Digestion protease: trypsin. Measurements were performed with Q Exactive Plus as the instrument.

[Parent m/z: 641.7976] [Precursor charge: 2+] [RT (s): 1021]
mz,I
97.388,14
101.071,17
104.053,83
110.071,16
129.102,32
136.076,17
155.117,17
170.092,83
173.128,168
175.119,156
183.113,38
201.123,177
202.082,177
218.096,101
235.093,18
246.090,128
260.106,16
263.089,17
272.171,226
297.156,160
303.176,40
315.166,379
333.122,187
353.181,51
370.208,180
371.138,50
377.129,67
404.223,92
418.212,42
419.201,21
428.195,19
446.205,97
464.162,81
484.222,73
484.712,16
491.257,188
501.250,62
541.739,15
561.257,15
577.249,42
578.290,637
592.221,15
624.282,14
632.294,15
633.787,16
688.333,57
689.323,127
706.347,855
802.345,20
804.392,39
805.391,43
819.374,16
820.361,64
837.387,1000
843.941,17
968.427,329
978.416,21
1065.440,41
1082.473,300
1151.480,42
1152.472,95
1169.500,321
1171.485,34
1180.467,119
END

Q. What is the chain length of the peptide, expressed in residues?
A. 11 residues long.

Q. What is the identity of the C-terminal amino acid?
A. Residue: arginine (R).

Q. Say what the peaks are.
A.
mz,ion
175.119,y1
303.176,y2
404.223,y3
491.257,y4
578.290,y5
706.347,y6
837.387,y7
419.201,y7^2
968.427,y8
484.712,y8^2
1082.473,y9
541.739,y9^2
1169.500,y10
201.123,b2
315.166,b3
446.205,b4
577.249,b5
561.257,y5-NH3
688.333,y6-H2O
689.323,y6-NH3
819.374,y7-H2O
820.361,y7-NH3
1065.440,y9-NH3
1152.472,y10-NH3
183.113,b2-H2O
297.156,b3-H2O
428.195,b4-H2O
173.128,a2
418.212,a4
202.082,int(SN)
218.096,int(NM-CO)
235.093,int(MM-CO)
246.090,int(NM)
260.106,int(MQ)
263.089,int(MM)
333.122,int(SNM)
377.129,int(NMM)
464.162,int(SNMM)
101.071,imm Q
104.053,imm M

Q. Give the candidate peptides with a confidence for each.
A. ISNMMQSSTQR
How sure: firm